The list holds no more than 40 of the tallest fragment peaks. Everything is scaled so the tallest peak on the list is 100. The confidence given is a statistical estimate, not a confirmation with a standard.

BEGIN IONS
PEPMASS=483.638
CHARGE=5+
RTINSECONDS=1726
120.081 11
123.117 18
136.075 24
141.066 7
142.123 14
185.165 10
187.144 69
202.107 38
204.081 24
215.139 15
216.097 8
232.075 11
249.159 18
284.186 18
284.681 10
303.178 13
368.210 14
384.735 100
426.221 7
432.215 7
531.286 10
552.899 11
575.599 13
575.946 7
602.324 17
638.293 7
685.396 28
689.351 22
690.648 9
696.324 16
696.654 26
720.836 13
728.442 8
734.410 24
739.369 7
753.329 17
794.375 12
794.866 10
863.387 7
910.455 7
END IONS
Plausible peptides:
1) LTLTNFHFTHYENGHAVEQR	almost certain
Elemental formula: C108H156N32O32; Monoisotopic mass: 2413.1563 Da; Backbone bonds with an ion: 10 of 19; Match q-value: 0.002; From protein: Arylamine N-acetyltransferase (nhoA, P77567); Species: Escherichia coli; Observed mass: 2413.154 Da; Order not fixed by the main ion series: L1-T2, T4-F6, T9-E12, N13-H15, Q19-R20
Peak assignments: F immonium (120.08); Y immonium (136.08); a2 (187.14); b2 (215.14); y2 (303.18); y3 (432.22); y4 (531.29); y14³⁺ (575.60); y5 (602.32); y17³⁺ (696.32); y17³⁺ iso1 (696.65); y12²⁺ (720.84); y13²⁺ (794.38); y8 (910.46)

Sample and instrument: The study covers Escherichia coli and Saccharomyces cerevisiae. Trx-Pol32 RBM kinase reactions were reduced with TCEP, alkylated with iodoacetamide, desalted, digested with trypsin, cleaned up on C18, with optional TiO2 phosphopeptide enrichment. nanoLC on PepMap Neo C18, Orbitrap Exploris 480 with FAIMS, DDA HCD. The proteins had been digested by trypsin. Fragmentation by HCD; spectra measured on Orbitrap Exploris 480.